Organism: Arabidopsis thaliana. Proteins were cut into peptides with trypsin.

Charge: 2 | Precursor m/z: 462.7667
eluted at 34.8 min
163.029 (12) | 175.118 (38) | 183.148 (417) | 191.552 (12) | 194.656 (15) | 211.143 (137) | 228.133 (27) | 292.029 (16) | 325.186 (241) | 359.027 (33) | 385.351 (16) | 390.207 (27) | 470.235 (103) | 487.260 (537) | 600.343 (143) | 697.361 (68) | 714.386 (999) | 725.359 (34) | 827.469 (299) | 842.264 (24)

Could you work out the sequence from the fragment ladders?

The precursor m/z of 462.7667 at charge 2+ translates to a neutral mass of 923.519 Da.

Series: y; read from: C-terminus; start: water plus a proton (19.018):
y1 175.118: +156.100 = R
y3 390.207: +215.089 = a gap that may be N + T, or Q + S (this step gives no order)
y4 487.260: +97.053 = P
y5 600.343: +113.083 = L/I
y6 714.386: +114.043 = N
y7 827.469: +113.083 = L/I
How far from the last y ion to MH+? 97.06 = P

b ladder (N-terminus first), start = proton (1.007):
b2 211.143: +210.136 = a gap that may be L/I + P (this step gives no order)
b3 325.186: +114.043 = N

So far the sequence reads PLNLP[215.089 Da]R, with masses in place of the unread parts. L is written for L/I.

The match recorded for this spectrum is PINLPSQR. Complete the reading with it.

The gap of 215.089 is SQ, calculated 215.091.
Whole peptide: calculated 923.519 Da, measured 923.519.

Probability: 0.99
Interpreted peaks:
y1	175.12
y3	390.21
y4	487.26
y5	600.34
y6	714.39
y7	827.47
b2	211.14
b3	325.19
y4-17	470.24
y6-17	697.36
a2	183.15
int IN	228.13